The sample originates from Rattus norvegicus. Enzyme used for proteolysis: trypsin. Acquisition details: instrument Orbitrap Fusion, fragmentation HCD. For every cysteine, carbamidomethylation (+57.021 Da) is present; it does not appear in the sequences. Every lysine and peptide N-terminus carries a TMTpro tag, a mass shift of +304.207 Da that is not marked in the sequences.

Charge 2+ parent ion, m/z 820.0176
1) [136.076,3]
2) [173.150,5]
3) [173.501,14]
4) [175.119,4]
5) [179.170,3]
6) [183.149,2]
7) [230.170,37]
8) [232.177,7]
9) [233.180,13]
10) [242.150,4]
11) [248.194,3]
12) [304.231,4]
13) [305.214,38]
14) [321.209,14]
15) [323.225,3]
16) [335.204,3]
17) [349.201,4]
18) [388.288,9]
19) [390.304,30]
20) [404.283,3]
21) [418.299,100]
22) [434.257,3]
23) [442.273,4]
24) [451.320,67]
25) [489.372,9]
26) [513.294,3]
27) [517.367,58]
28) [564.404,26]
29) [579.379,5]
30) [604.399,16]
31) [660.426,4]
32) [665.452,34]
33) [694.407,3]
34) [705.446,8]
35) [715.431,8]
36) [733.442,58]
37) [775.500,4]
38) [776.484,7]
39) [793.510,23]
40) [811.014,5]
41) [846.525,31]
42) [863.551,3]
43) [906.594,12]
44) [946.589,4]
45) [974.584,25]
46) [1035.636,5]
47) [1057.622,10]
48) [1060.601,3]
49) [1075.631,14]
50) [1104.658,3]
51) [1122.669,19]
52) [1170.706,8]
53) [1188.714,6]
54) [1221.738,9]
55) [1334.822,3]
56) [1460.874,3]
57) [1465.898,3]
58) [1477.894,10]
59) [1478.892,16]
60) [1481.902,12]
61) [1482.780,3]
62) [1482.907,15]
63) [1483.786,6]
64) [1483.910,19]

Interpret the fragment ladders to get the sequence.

The precursor at m/z 820.0176 with charge 2+ has a neutral mass of 1638.021 Da.

y ions in order from the C-terminus, measured from water plus a proton (19.018):
y1 451.320: +432.302 = K(+304.21)
y2 564.404: +113.084 = L/I
y3 665.452: +101.048 = T
y4 793.510: +128.058 = Q
y5 906.594: +113.084 = L/I
y6 1035.636: +129.042 = E
y7 1122.669: +87.033 = S
y8 1221.738: +99.069 = V
Taking the last y ion from MH+ leaves 417.29 = L/I with the terminal +304.21

b ions: N-terminus first, starting mass one proton (1.007):
b1 418.299: +417.292 = L/I with the terminal +304.21
b2 517.367: +99.068 = V
b3 604.399: +87.032 = S
b4 733.442: +129.043 = E
b5 846.525: +113.083 = L/I
b6 974.584: +128.059 = Q
b7 1075.631: +101.047 = T
b8 1188.714: +113.083 = L/I
Going from the last b ion to the whole peptide (MH+ minus water): 432.30 = K(+304.21)

The peptide assignment is LVSEIQTLK, for which the calculated mass is 1638.021 Da. These steps cannot tell L from I.

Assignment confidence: confident
Explained peaks: y(1) +K (451.320), y(2) +L (564.404), y(3) +T (665.452), y(4) +Q (793.510), y(5) +I (906.594), y(6) +E (1035.636), y(7) +S (1122.669), y(8) +V (1221.738), b(1) +L (418.299), b(2) +V (517.367), b(3) +S (604.399), b(4) +E (733.442), b(5) +I (846.525), b(6) +Q (974.584), b(7) +T (1075.631), b(8) +L (1188.714), y(4)-H2O (775.500), y(4)-NH3 (776.484), y(7)-H2O (1104.658), b(4)-H2O (715.431), b(7)-H2O (1057.622), b(8)-H2O (1170.706), a(1) (390.304), a(2) (489.372), a(4) (705.446), a(6) (946.589), p-H2O^2 (811.014), internal-IQ (242.150), whole tag (305.214)